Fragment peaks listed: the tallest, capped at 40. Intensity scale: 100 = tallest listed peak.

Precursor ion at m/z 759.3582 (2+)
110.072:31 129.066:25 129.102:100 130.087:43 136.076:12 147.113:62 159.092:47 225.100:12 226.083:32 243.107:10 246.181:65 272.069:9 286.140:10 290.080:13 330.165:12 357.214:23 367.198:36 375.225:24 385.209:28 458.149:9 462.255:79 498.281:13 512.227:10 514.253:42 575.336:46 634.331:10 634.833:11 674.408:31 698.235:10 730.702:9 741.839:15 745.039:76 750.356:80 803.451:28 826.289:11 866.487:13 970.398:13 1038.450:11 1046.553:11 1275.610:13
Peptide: QNNDNEEVISEVK
How sure: almost certain, 99%
Formula: C61H100N18O27 | Intensity explained: 61% | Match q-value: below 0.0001 | Protein: Uncharacterized protein (NEMVEDRAFT_v1g221287, A7T2A4) | Observed mass: 1516.702 Da
Fragment assignments:
129.102 → y1-H2O+
130.087 → y1-NH3+
147.113 → y1+
225.100 → b2-H2O+
226.083 → b2-NH3+
243.107 → b2+
246.181 → y2+
330.165 → int(ISE)
357.214 → y3-H2O+
375.225 → y3+
462.255 → y4+
575.336 → y5+
674.408 → y6+
698.235 → b6-NH3+
750.356 → precursor-H2O++
803.451 → y7+
826.289 → b7-H2O+
1038.450 → b9-H2O+
1275.610 → y11+

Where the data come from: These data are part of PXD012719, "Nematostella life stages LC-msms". Source organism: Nematostella vectensis. Digest: trypsin. Fragment spectra were generated by HCD and measured on Q Exactive.